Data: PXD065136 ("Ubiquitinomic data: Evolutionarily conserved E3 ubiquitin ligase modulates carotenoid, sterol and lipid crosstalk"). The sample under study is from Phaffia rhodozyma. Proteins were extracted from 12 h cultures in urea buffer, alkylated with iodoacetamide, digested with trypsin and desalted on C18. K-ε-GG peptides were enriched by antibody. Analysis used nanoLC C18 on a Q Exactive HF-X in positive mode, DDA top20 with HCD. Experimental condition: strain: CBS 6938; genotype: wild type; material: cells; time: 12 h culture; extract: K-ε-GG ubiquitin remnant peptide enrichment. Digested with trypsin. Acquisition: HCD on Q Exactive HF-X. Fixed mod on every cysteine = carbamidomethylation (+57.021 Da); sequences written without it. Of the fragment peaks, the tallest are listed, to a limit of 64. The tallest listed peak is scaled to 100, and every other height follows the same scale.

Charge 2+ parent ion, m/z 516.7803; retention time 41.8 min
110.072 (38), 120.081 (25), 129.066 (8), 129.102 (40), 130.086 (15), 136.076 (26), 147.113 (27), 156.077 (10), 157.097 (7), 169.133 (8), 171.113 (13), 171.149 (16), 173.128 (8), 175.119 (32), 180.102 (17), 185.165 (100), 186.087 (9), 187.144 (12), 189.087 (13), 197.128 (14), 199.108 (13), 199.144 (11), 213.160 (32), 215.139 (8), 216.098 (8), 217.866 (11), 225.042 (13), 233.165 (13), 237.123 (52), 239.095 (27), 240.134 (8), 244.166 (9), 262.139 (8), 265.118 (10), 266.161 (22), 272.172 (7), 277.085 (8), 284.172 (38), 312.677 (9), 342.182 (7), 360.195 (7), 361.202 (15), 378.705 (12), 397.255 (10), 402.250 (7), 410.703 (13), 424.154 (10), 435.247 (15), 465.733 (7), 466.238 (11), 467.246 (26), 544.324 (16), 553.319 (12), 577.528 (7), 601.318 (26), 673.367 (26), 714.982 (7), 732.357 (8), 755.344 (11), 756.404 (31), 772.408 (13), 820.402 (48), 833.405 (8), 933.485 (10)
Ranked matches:
#1 VLM[+15.9949]EFIHK: 99%
Monoisotopic mass: 1031.5474 Da | Bond coverage: 7 of 7 | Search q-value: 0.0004 | Organism: Phaffia rhodozyma | Observed mass: 1031.546 Da | Residues the ladder does not order: none
Labelled peaks:
185.165,a2
820.402,y6
129.102,y1-H2O
284.172,y2
110.072,H immonium
213.160,b2
756.404,y6-CH4SO
147.113,y1
467.246,y7 2+
673.367,y5
120.081,F immonium
266.161,y2-H2O
544.324,y4
130.086,y1-NH3
435.247,y7-CH4SO 2+
410.703,y6 2+
378.705,y6-CH4SO 2+
933.485,y7
397.255,y3
424.154,internal-M[+15.9949]EF
342.182,b3-H2O
360.195,b3